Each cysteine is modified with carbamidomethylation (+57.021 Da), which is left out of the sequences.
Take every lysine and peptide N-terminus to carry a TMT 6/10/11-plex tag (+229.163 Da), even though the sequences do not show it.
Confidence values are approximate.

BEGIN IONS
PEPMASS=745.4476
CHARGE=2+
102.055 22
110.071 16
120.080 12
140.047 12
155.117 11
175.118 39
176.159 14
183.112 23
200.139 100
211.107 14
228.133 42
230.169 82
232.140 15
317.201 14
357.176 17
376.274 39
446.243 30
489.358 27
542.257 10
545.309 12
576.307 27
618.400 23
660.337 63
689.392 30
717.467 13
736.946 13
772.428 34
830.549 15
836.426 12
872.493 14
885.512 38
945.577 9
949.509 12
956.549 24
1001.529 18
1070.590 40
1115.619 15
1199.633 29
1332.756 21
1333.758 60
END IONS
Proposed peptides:
#1 SEVDLVEIK, probability 99%
Chemical formula: C61[13C]8H118N12[15N]2O21; Theoretical neutral mass: 1488.8805 Da; Precursor error: +0.1 ppm; Matched intensity: 36%; From protein: Annexin (NEMVEDRAFT_v1g195888, A7T6G0); Order not shown by the fragments: none
Fragment ions: {"immonium E": 102.055, "cleaved tag": 230.169, "b1": 317.201, "y1": 376.274, "b2": 446.243, "y2": 489.358, "b3": 545.309, "y3": 618.400, "b4": 660.337, "y4": 717.467, "y5": 830.549, "b6": 872.493, "y6": 945.577, "b7": 1001.529}

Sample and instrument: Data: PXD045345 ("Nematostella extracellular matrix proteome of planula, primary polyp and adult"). Species of origin: Nematostella vectensis. Conditions of this sample: material: decellularized mesoglea (extracellular matrix). Proteins were cut into peptides with trypsin. The experiment used Q Exactive as its mass spectrometer.